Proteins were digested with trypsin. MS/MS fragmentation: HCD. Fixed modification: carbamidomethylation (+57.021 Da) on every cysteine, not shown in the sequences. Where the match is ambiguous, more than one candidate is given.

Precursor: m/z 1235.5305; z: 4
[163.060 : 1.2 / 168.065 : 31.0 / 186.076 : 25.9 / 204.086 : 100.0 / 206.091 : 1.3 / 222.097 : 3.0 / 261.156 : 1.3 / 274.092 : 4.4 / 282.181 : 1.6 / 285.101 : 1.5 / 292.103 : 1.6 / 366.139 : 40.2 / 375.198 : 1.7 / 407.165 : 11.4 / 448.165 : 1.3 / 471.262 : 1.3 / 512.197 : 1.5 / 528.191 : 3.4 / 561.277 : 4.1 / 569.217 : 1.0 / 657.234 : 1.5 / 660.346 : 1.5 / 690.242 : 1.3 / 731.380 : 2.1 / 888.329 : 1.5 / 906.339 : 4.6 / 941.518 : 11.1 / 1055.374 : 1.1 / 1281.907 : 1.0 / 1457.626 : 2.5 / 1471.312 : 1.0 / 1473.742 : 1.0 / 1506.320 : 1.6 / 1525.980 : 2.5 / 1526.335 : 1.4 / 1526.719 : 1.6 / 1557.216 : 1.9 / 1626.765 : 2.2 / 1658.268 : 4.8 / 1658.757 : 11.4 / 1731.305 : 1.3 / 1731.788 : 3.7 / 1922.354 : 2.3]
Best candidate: unidentified